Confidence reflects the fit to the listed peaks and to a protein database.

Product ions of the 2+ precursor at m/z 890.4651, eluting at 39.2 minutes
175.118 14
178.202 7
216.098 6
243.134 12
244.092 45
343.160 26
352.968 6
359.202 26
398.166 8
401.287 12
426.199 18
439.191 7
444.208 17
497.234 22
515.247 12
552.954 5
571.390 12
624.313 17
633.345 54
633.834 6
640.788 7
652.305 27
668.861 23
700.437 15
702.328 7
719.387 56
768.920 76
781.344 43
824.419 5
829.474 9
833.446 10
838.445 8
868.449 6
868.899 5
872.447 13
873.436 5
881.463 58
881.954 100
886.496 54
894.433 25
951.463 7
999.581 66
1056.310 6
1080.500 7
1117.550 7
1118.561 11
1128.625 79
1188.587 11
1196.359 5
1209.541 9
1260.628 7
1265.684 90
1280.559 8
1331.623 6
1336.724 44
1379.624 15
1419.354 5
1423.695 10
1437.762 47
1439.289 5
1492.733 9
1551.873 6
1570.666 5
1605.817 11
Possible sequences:
1. NEVTAHELGEEAVLLR	99%
Mods: none | Theoretical neutral mass: 1778.9163 Da | Mass error: -0.4 ppm | Explained intensity: 86% | Measured neutral mass: 1778.916 Da | Order taken from the database: none
Annotated peaks: 175.118 [y1] | 401.287 [y3] | 571.390 [y5] | 700.437 [y6] | 829.474 [y7] | 886.496 [y8] | 999.581 [y9] | 1128.625 [y10] | 1265.684 [y11] | 633.345 [y11(2+)] | 1336.724 [y12] | 668.861 [y12(2+)] | 1437.762 [y13] | 719.387 [y13(2+)] | 768.920 [y14(2+)] | 833.446 [y15(2+)] | 244.092 [b2] | 343.160 [b3] | 444.208 [b4] | 515.247 [b5] | 652.305 [b6] | 781.344 [b7] | 894.433 [b8] | 951.463 [b9] | 1080.500 [b10] | 1209.541 [b11] | 1280.559 [b12] | 640.788 [b12(2+)] | 1379.624 [b13] | 1492.733 [b14] | 1605.817 [b15] | 426.199 [b4-H2O] | 497.234 [b5-H2O] | 216.098 [a2] | 624.313 [a6] | 881.463 [precursor-H2O(2+)] | 881.954 [precursor-NH3(2+)] | 243.134 [int. EL] | 439.191 [int. TAHE]

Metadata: Experimental condition: run type: standard. Fragmentation type: HCD. The sample consists of synthetic peptides.